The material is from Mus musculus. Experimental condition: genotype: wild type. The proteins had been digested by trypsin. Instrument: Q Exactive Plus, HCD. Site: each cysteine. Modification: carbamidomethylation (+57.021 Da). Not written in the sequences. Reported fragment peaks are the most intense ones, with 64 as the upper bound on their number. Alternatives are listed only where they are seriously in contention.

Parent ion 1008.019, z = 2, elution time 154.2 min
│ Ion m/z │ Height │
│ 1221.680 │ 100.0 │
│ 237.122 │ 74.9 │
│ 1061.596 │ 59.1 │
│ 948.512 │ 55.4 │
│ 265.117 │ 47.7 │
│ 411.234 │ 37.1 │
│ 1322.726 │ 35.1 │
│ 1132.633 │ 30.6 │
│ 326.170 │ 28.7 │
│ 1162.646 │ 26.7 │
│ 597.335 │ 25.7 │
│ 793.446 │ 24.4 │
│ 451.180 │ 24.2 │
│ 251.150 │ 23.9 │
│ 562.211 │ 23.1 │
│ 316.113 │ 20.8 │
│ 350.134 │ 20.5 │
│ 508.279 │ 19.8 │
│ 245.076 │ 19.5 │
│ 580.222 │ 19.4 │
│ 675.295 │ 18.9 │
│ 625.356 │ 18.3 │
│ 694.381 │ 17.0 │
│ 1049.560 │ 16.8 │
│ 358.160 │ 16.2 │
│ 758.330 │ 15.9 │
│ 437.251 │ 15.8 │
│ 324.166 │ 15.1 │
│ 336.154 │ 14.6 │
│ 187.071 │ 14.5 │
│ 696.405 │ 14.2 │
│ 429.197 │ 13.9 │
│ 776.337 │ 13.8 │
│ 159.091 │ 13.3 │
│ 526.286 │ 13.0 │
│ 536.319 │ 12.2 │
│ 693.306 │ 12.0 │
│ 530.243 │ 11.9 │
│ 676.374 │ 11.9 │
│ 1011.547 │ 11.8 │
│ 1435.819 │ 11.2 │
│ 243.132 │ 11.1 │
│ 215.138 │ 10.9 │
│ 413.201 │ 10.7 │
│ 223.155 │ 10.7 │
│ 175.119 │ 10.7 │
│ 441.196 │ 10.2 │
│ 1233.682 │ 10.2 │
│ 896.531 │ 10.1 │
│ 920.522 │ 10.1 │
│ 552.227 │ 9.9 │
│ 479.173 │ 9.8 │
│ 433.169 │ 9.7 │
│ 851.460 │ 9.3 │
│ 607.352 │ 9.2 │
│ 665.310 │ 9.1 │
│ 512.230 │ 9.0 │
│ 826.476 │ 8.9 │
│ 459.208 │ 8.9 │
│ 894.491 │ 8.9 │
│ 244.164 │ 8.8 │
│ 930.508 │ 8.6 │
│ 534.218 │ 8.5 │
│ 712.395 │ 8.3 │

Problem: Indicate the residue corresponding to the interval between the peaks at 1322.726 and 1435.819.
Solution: Delta = 113.093; match: leucine or isoleucine (L/I) (residue mass 113.084).

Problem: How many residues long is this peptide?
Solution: 19 residues long.

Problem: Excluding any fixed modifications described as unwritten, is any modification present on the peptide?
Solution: No, there is none to report.

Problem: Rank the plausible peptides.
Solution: TYADELTPIDSIVSVHIAA (confidence 99%)

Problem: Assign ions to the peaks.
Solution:
ion	m/z
int(AD)	187.071
int(LT)	215.138
int(HI-CO)	223.155
a2	237.122
int(EL)	243.132
int(DE)	245.076
int(HI)	251.150
b2	265.117
int(ADE)	316.113
int(SVH)	324.166
int(PID)	326.170
b3	336.154
int(YAD)	350.134
int(DEL)	358.160
y4	411.234
int(PIDS)	413.201
int(ADEL)	429.197
b4-H2O	433.169
int(SVHI)	437.251
b4	451.180
int(DELT)	459.208
int(YADE)	479.173
int(PIDSI)	526.286
a5	552.227
b5-H2O	562.211
b5	580.222
y6	597.335
int(PIDSIV)	625.356
a6	665.310
b6-H2O	675.295
b6	693.306
y7	696.405
b7-H2O	776.337
y10	1011.547
y12	1221.680
y13	1322.726
y14	1435.819

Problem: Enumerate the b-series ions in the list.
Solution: b2, b3, b4, b5 and b6.

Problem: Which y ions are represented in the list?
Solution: y4, y6, y7, y10, y12, y13 and y14.

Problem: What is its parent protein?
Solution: NADH dehydrogenase [ubiquinone] iron-sulfur protein 3, mitochondrial (Ndufs3, Q9DCT2), residues 144 to 162.